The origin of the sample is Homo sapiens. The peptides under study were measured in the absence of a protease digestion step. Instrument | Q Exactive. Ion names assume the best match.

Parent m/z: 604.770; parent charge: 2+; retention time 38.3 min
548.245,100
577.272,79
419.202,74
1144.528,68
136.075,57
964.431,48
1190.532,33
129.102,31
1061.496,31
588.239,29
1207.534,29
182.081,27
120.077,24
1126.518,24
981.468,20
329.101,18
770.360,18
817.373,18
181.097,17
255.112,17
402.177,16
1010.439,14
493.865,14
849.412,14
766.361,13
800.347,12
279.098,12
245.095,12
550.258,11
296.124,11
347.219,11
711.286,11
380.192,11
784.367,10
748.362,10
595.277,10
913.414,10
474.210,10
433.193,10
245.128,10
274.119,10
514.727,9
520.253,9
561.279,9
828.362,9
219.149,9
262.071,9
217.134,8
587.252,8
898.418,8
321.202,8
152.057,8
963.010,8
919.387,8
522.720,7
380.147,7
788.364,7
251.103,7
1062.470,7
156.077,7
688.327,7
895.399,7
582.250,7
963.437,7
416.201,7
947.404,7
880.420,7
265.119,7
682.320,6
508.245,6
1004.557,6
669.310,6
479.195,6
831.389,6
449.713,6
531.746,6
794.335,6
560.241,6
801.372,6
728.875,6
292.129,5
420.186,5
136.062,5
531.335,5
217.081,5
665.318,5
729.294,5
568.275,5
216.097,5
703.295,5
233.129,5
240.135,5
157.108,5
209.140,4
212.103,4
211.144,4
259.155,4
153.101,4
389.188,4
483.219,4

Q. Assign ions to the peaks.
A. 182.08 y1 +Y; 296.12 y2 +N; 560.24 y4 +YT; 688.33 y5 +K; 817.37 y6 +E; 964.43 y7 +F; 1061.50 y8 +P; 245.10 b2 +M[Oxidation]P; 913.41 b7; 279.10 y2-17; 380.15 y3-17; 800.35 y6-17; 474.21 y7-17^2; 181.10 b2-64; 748.36 b6-64; 849.41 b7-64; 895.40 b7-18; 1010.44 b8-17; 568.28 int. FEKY; 136.08 imm Y

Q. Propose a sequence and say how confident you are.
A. M[Oxidation]PFEKYTNY
Match confidence: almost certain, 99%

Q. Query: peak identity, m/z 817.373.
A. The m/z 817.373 peak is y6, meaning the last 6 residues (EKYTNY), charge 1+.

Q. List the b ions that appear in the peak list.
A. b2 and b7.

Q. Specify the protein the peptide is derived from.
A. Tyrosine-protein kinase Tec (TEC, P42680), residues 564 to 572.

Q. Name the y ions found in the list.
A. y1, y2, y4, y5, y6, y7 and y8.